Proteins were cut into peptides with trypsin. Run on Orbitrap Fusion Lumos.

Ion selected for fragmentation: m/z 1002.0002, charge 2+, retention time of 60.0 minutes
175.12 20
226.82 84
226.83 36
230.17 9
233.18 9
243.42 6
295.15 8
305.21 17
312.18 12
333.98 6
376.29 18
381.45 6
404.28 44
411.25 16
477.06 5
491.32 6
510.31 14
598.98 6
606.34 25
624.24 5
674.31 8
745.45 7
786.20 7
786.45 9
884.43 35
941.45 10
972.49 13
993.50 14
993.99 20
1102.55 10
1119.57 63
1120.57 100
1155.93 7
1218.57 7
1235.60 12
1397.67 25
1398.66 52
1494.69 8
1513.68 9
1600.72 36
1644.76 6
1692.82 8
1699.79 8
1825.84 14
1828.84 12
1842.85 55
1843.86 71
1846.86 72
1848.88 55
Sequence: [TMTpro]-VSDYDGYNQFVVHR, high, 99%
PTMs: a TMTpro tag on the N-terminus | Monoisotopic mass: 2001.9869 Da | Explained intensity: 32% | Cleavages seen: 10 of 13 | Residues the ladder does not order: Y4-D5, Y7-N8, Q9-F10
Interpreted peaks: y9 (1119.57), b1 (404.28), b5 (884.43), y11 (1397.67), b3 (606.34), y1 (175.12), a1 (376.29), tag ion (305.21), y3 (411.25), prec-NH3++ (993.50), y4 (510.31), y2 (312.18), y9-NH3 (1102.55), b6 (941.45), y12-H2O (1494.69), y2-NH3 (295.15), b8 (1218.57), b2 (491.32)